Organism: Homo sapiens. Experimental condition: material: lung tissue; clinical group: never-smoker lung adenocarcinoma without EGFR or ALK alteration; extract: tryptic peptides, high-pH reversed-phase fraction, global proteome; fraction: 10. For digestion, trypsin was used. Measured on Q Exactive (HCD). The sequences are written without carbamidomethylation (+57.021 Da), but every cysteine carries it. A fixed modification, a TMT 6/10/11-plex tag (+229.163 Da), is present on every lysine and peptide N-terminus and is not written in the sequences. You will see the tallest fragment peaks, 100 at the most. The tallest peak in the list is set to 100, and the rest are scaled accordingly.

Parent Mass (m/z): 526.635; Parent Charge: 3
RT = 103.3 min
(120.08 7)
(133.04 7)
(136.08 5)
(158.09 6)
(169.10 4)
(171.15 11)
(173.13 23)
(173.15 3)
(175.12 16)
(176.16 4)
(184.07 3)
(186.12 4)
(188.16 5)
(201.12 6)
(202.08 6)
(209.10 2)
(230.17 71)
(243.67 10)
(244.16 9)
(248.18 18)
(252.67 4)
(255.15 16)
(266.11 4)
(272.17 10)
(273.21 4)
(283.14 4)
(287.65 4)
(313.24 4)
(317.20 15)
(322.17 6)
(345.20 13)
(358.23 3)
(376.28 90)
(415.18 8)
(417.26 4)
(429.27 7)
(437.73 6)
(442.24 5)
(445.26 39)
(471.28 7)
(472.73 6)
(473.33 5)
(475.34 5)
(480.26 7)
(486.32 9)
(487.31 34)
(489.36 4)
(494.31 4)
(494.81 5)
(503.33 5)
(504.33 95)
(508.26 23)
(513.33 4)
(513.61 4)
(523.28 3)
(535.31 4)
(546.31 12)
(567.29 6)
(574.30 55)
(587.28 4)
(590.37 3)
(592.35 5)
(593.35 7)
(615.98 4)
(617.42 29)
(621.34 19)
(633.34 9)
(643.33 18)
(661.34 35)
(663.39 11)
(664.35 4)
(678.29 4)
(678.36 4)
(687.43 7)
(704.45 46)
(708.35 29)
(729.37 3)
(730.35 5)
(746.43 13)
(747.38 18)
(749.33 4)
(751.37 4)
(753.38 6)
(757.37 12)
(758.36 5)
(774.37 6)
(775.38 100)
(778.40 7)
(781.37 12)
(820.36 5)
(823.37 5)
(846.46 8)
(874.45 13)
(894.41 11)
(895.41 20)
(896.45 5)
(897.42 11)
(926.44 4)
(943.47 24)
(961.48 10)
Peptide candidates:
1) SQESNVSIQK: 0.99
Elemental formula: C61[13C]8H118N16[15N]2O23 | Bonds covered: 9 of 9 | From protein: Thyroid receptor-interacting protein 11 (TRIP11, Q15643) | Order not fixed by the main ion series: none
Peak identities:
775.38  b5
504.33  y2
376.28  y1
230.17  cleaved tag
574.30  b3
704.45  y4
445.26  b2
661.34  b4
487.31  y2-NH3
617.42  y3
943.47  b7-H2O
173.13  internal SI-CO
747.38  a5
643.33  b4-H2O
317.20  b1
874.45  b6
546.31  a3
757.37  b5-H2O
961.48  b7
486.32  y2-H2O
244.16  y2-NH3^2
633.34  a4
846.46  a6
687.43  y4-NH3
201.12  internal SI
202.08  internal SN
758.36  b5-NH3
417.26  a2
252.67  y2^2
184.07  internal SN-H2O
Apparently also in the isolation window: ACGCAAAPDVK/3 at m/z 526.61, with y2 475.34, y3 590.37, b4 678.29, b5 749.33, b6 820.36